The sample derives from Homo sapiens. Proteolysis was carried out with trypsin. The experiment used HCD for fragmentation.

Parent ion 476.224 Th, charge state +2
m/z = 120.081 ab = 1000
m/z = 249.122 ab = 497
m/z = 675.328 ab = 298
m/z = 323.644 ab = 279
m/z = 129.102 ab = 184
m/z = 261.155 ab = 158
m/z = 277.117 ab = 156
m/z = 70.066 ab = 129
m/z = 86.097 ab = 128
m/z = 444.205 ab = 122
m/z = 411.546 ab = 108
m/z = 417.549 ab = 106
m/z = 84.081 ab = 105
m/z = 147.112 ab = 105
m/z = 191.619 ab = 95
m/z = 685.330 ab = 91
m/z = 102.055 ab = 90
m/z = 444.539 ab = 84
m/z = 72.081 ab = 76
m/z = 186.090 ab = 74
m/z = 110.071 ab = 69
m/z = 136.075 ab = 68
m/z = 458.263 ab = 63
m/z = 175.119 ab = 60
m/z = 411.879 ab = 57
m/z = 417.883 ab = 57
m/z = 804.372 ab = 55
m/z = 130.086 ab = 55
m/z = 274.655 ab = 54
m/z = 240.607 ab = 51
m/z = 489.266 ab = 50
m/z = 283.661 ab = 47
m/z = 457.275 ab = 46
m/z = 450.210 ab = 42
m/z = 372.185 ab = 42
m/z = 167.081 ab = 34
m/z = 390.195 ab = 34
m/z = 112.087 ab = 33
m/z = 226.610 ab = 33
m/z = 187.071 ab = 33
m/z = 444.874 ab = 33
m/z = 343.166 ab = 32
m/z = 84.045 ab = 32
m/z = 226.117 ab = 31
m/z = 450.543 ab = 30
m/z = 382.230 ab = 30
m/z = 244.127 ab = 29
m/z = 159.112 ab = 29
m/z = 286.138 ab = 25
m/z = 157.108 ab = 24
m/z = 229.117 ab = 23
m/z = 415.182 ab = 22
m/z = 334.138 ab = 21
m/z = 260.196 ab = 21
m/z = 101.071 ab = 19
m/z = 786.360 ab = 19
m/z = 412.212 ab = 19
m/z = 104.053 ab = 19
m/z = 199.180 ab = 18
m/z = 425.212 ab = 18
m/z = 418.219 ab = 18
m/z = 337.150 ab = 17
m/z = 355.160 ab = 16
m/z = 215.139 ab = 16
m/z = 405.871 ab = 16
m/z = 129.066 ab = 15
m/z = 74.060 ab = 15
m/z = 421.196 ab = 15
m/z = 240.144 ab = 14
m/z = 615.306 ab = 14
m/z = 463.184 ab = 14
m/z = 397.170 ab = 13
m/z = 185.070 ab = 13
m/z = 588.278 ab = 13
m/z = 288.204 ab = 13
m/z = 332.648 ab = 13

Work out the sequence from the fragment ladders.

Charge 2+ and m/z 476.224 put the neutral mass of the precursor at 950.433 Da.

The y-ion series, read from the C-terminus, with a start of 19.018 (water plus a proton):
y1 147.112: +128.094 = K
y2 261.155: +114.043 = N
y3 390.195: +129.040 = E
y4 489.266: +99.071 = V
y(n) 675.328: +186.062 = tentatively W, or A + D, or E + G, order unknown
y(n) 804.372: +129.044 = E
The last y ion falls 147.07 short of MH+, which corresponds to F

b series | from N-terminus | start H+ (1.007):
b2 277.117: +276.110 = tentatively E + F, order unknown
b3 334.138: +57.021 = G
b4 463.184: +129.046 = E

Matched to FEGEVENK, 950.435 Da calc.

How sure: very high, 99%
Identified fragments: 147.11 y1+, 261.16 y2+, 390.20 y3+, 489.27 y4+, 675.33 y6+, 804.37 y7+, 277.12 b2+, 334.14 b3+, 463.18 b4+, 129.10 y1-H2O+, 130.09 y1-NH3+, 244.13 y2-NH3+, 372.19 y3-H2O+, 786.36 y7-H2O+, 249.12 a2+, 187.07 int(EG), 229.12 int(EV), 286.14 int(GEV), 415.18 int(EGEV), 72.08 imm V, 84.05 imm E-H2O, 84.08 imm K-NH3, 102.06 imm E, 120.08 imm F